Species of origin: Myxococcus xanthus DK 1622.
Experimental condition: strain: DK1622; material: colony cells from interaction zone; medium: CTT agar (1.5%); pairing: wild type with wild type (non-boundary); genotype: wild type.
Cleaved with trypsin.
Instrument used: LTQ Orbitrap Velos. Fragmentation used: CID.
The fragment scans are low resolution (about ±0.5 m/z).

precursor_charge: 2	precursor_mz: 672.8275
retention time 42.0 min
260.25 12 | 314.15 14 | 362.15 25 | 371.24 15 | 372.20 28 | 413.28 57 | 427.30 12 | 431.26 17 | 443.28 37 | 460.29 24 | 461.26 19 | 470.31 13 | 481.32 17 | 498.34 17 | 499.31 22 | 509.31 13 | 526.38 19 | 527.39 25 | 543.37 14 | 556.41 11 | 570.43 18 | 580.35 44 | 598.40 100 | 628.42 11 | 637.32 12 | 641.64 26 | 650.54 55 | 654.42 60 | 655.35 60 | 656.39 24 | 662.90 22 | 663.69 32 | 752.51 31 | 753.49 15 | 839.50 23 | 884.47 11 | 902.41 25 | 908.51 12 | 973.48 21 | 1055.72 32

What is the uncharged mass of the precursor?
Using (m/z − 1.00728) × 2, the mass is 1343.640 Da.

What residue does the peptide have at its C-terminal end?
Lysine (K).

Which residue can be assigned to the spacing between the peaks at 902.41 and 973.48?
The two peaks differ by 71.07; this matches alanine (A), residue mass 71.04.

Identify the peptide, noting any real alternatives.
C[Carbamidomethyl]ESESPVIAPQK [99%]

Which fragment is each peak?
372.20 [y3 +PQK] | 443.28 [y4 +A] | 556.41 [y5 +I] | 655.35 [y6 +V] | 752.51 [y7 +P] | 839.50 [y8 +S] | 1055.72 [y10 +SE] | 902.41 [b8] | 973.48 [b9 +A] | 884.47 [b8-H2O] | 663.69 [parent-H2O 2+] | 656.39 [y6 isotope] | 753.49 [y7 isotope]

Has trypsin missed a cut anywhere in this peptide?
It has none.

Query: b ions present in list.
b8 and b9.

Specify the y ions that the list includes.
y3, y4, y5, y6, y7, y8 and y10.

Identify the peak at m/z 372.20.
The peak at m/z 372.20 is the ion y3, which here means the last 3 residues (PQK), charge 1+.